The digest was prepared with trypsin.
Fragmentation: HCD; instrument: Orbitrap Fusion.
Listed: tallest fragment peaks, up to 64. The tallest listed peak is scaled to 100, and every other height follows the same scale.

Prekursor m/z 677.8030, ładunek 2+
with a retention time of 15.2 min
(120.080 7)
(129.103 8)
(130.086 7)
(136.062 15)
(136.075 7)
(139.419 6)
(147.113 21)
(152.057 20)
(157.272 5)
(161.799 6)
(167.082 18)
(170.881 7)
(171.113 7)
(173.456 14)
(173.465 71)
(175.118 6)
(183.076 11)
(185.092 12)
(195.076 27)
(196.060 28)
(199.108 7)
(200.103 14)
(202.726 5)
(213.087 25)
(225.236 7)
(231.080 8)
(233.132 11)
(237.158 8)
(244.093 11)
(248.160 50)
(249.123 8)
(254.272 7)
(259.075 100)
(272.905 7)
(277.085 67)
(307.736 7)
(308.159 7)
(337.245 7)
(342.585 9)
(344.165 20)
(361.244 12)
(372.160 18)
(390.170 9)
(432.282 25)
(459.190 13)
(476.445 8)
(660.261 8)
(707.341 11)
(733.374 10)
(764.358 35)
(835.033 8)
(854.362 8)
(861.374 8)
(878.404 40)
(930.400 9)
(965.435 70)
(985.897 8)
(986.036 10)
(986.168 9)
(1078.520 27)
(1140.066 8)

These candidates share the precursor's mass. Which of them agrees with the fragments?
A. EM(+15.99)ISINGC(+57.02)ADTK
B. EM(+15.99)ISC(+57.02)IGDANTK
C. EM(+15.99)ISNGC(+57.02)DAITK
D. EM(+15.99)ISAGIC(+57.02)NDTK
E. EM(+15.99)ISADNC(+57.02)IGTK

Answer C: EM(+15.99)ISNGC(+57.02)DAITK. Matched b and y ions per candidate: 7 for A, 7 for B, 11 for C, 7 for D and 7 for E.

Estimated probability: 99%
Labelled peaks: 129.103 = y1-H2O+ | 130.086 = y1-NH3+ | 147.113 = y1+ | 213.087 = b2-CH4SO+ | 248.160 = y2+ | 259.075 = b2-H2O+ | 277.085 = b2+ | 361.244 = y3+ | 372.160 = b3-H2O+ | 390.170 = b3+ | 432.282 = y4+ | 459.190 = b4-H2O+ | 707.341 = y6+ | 764.358 = y7+ | 861.374 = y8-NH3+ | 878.404 = y8+ | 965.435 = y9+ | 1078.520 = y10+